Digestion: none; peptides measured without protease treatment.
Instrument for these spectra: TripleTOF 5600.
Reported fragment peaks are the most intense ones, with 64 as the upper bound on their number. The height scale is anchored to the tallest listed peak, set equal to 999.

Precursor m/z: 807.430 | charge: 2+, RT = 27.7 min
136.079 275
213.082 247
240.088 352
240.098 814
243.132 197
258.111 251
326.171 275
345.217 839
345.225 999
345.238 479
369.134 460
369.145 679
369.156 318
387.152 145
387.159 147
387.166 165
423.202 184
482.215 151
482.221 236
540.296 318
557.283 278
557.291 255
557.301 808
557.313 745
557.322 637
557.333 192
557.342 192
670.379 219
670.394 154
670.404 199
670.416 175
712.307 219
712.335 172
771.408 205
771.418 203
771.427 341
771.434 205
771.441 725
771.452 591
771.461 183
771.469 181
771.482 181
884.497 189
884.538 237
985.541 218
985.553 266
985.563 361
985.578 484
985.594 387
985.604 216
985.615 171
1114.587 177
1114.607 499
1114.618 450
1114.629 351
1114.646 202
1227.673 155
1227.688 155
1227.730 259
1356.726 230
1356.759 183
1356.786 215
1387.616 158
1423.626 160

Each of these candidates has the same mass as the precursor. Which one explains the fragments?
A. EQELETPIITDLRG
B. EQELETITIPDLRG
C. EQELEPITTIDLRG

Option B. Totals of matched b and y ions: 8 for A, 11 for B and 7 for C.

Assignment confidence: 99%
Annotation:
ion	m/z
y3	345.225
y5	557.301
y6	670.394
y7	771.434
y8	884.538
y9	985.563
y10	1114.607
y11	1227.688
y12	1356.726
b2	258.111
b3	387.152
b2-H2O	240.098
b3-H2O	369.145
b4-H2O	482.221
b6-H2O	712.307
internal IPD	326.171